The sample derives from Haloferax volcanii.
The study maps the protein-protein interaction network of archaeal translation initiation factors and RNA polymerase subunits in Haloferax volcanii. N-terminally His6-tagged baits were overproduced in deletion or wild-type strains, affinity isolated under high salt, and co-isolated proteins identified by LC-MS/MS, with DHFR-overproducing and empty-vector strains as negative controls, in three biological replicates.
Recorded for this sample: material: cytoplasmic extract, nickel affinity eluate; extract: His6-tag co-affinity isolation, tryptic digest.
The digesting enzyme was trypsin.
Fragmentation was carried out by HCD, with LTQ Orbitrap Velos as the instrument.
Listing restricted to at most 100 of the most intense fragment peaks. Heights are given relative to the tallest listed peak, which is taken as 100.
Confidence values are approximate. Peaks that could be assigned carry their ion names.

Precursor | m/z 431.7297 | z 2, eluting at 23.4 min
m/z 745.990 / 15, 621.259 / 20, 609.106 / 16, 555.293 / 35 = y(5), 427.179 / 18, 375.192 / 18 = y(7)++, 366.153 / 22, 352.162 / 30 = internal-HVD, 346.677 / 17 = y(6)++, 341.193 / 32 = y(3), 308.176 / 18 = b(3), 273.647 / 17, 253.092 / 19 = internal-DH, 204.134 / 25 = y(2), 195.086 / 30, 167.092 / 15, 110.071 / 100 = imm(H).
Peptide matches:
1) LGHVDHGK - tentative
2) IGHVDHGK - tentative
Neutral mass: 861.445 Da